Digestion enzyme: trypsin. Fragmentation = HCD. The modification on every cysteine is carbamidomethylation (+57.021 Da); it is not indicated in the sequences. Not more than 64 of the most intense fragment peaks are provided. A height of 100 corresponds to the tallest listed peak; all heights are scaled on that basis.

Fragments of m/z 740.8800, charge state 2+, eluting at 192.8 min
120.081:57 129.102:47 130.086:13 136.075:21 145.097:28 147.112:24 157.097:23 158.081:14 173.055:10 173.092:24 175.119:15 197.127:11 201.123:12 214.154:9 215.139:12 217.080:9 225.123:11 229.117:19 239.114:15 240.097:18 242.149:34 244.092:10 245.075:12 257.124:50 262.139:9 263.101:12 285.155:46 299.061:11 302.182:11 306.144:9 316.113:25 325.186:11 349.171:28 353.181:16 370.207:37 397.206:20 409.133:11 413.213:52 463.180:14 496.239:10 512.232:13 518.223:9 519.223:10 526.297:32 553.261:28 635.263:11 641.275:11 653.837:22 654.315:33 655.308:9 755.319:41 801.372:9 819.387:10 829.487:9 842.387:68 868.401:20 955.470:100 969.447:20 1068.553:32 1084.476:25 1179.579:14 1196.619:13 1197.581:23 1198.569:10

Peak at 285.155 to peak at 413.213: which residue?
The spacing comes out at 128.058. That corresponds to glutamine (Q), residue mass 128.059.

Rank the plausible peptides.
* [+43.0058]-IQQILTSTGFSDK [confident]

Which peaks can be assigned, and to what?
955.470: y_9
842.387: y_8
120.081: imm(F)
413.213: b_3
257.124: int QQ
129.102: a_1
285.155: b_2
370.207: int QQI
242.149: int QI
526.297: b_4
1068.553: y_10
553.261: y_5
349.171: y_3
147.112: y_1
157.097: b_1
653.837: y_12-H2O^2
1179.579: y_11-NH3
1196.619: y_11
130.086: y_1-NH3
215.139: int LT
197.127: int LT-H2O
496.239: y_4
306.144: int TGF
262.139: y_2
214.154: int QI-CO

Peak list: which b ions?
b1, b2, b3 and b4.

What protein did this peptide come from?
Dimethyladenosine transferase (DIMT1, Q9UNQ2), residues 276 to 288.

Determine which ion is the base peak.
The peak at m/z 955.470 is assigned to y_9, which represents the last 9 residues (LTSTGFSDK), charge 1+.